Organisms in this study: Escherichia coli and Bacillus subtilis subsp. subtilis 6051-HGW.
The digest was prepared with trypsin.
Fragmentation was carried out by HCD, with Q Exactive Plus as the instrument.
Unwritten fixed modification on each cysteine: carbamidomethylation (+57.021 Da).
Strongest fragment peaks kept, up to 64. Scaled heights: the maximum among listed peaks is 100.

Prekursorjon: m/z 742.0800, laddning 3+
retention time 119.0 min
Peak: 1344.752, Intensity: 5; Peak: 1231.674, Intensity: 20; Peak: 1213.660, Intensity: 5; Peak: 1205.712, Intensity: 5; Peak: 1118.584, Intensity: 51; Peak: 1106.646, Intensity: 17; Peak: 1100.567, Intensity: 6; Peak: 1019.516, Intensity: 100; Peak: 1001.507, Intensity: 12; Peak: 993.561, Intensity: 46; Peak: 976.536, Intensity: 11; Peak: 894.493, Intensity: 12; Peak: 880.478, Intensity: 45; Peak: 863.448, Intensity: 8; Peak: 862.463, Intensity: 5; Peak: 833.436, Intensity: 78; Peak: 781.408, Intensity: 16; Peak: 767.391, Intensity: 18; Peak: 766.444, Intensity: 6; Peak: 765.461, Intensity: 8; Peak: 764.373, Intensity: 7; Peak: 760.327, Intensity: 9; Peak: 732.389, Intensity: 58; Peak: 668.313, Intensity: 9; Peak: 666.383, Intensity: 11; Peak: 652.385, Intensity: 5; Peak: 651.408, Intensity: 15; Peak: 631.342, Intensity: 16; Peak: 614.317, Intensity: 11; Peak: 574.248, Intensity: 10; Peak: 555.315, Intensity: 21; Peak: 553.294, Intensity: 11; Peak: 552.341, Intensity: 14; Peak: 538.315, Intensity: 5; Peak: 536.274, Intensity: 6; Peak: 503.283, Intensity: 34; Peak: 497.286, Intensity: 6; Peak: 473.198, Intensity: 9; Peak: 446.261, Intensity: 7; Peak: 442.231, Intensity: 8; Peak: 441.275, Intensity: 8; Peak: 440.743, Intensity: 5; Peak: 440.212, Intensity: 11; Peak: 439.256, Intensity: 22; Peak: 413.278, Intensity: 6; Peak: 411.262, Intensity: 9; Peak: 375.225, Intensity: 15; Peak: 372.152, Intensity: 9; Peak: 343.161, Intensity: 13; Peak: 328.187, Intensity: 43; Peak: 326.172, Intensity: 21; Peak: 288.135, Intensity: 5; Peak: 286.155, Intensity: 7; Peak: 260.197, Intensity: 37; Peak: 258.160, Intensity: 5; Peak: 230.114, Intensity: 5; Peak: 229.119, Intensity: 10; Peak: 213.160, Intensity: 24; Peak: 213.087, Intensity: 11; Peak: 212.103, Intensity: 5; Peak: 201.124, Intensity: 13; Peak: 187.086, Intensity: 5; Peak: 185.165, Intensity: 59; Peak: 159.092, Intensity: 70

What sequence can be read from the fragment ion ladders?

Taking the precursor at m/z 742.0800 with its charge of 3+, we get a neutral mass of 2223.218 Da.

y series | from C-terminus | start H2O + H+ (19.018):
y2 260.197: +241.179 = a gap consistent with K + L/I
y3 375.225: +115.028 = D
y4 446.261: +71.036 = A
y5 503.283: +57.022 = G
y6 631.342: +128.059 = Q
y7 732.389: +101.047 = T
y8 833.436: +101.047 = T
y9 1019.516: +186.080 = W
y10 1118.584: +99.068 = V
y11 1231.674: +113.090 = L/I
y12 1344.752: +113.078 = L/I
Difference between MH+ and the last y ion: 879.47 = residues left unassigned

Reading the b ions from the N-terminus, with a proton (1.007) as the start:
b2 213.160: +212.153 = a gap consistent with L/I + V
b3 328.187: +115.027 = D
b4 441.275: +113.088 = L/I
b5 555.315: +114.040 = N
b7 767.391: +212.076 = a gap consistent with D + P
b8 880.478: +113.087 = L/I
b9 993.561: +113.083 = L/I
b10 1106.646: +113.085 = L/I
b11 1205.712: +99.066 = V

What the steps support is (212.153 Da)DLN(212.076 Da)LLLVWTTQGAD(241.179 Da); they leave the rest open. L is written for L/I.

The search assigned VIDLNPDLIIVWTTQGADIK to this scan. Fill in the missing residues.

212.153: VI, 212.152 by calculation
212.076: PD, 212.080 by calculation
241.179: IK, 241.179 by calculation
Total: 2223.215 Da calculated, 2223.218 Da from the precursor.

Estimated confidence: 99%
Fragment annotation: imm. W (159.092); a2 (185.165); internal ID-CO (201.124); internal NP (212.103); internal PD (213.087); b2 (213.160); internal ID (229.119); internal TQ (230.114); internal VW-CO (258.160); y2 (260.197); internal VW (286.155); internal WT (288.135); internal PDL (326.172); b3 (328.187); internal DLN (343.161); internal QGAD (372.152); y3 (375.225); a4 (413.278); internal PDLI (439.256); internal DLNP (440.212); b4 (441.275); y4 (446.261); y5 (503.283); internal PDLII (552.341); b5 (555.315); y6-NH3 (614.317); y6 (631.342); internal PDLIIV (651.408); y7 (732.389); b7 (767.391); y8 (833.436); b8-H2O (862.463); b8-NH3 (863.448); b8 (880.478); b9-NH3 (976.536); b9 (993.561); y9-H2O (1001.507); y9 (1019.516); y10-H2O (1100.567); b10 (1106.646); y10 (1118.584); b11 (1205.712); y11-H2O (1213.660); y11 (1231.674); y12 (1344.752)